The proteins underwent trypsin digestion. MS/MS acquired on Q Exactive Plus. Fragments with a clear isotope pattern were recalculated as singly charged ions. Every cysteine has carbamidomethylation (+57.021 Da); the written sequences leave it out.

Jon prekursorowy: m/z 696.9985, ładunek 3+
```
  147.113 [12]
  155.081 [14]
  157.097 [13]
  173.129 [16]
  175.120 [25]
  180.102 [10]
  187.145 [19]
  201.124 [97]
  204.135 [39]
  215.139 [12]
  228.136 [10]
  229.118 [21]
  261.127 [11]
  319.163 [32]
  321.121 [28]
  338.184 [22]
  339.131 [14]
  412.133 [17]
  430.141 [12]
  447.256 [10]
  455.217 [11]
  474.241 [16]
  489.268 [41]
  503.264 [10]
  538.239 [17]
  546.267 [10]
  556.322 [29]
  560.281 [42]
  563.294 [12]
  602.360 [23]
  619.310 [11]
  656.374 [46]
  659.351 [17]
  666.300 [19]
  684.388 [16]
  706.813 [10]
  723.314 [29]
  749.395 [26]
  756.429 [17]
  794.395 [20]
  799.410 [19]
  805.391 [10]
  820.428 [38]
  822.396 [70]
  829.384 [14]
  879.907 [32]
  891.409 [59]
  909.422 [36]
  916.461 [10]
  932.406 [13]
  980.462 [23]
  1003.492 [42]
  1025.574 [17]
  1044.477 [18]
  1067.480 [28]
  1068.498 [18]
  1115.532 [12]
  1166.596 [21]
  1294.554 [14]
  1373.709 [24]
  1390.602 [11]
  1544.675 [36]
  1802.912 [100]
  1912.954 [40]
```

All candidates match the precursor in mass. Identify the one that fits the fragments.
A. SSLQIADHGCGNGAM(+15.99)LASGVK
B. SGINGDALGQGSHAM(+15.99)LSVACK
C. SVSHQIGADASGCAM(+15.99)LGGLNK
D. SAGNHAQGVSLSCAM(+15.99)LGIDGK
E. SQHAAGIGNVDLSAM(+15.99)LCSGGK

The peptide is SAGNHAQGVSLSCAM(+15.99)LGIDGK (D). b and y ions with a match: 2 for A, 2 for B, 1 for C, 16 for D and 2 for E.

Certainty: almost certain, 99%
Interpreted peaks: 147.113 (y1), 204.135 (y2), 319.163 (y3), 455.217 (b10^2), 489.268 (y5), 538.239 (b6), 546.267 (b12-H2O^2), 602.360 (y6), 666.300 (b7), 723.314 (b8), 749.395 (y7), 756.429 (y8-CH4SO), 794.395 (a9), 820.428 (y8), 822.396 (b9), 829.384 (b17^2), 891.409 (b10-H2O), 909.422 (b10), 916.461 (y9-CH4SO), 980.462 (y9), 1003.492 (y10-CH4SO), 1067.480 (y10)